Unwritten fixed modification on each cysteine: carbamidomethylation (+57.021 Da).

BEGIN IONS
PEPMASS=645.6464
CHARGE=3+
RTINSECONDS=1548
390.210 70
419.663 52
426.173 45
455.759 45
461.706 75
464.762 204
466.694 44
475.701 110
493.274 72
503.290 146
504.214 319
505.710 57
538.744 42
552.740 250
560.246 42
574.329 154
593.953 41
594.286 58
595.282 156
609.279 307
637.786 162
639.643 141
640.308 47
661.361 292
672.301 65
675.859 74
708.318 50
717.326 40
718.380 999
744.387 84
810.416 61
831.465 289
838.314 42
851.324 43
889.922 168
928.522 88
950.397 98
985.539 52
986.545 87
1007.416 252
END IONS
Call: GVCMHHDLGPLGSAINTR, 99%
Precursor mass error: -4.0 ppm | Bond coverage: 11 of 17 | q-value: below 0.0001 | Measured neutral mass: 1933.917 Da
Identified fragments:
mz,ion
390.210,y3+
455.759,y9-H2O++
464.762,y9++
466.694,b8-H2O++
475.701,b8++
493.274,y10++
503.290,y4+
504.214,b9++
552.740,b10++
574.329,y5+
609.279,b11++
637.786,b12++
639.643,precursor-H2O+++
661.361,y6+
672.301,b13-H2O++
675.859,y13++
718.380,y7+
744.387,y14++
831.465,y8+
889.922,y16++
928.522,y9+
950.397,b8+
985.539,y10+
1007.416,b9+

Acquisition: Organism(s): Flavobacterium sp. F52. Conditions of this sample: strain: DSM2064 (UW101); material: whole cells; medium: minimal A medium with xyloglucan. Cleavage enzyme: trypsin. Acquisition instrument: Orbitrap Fusion.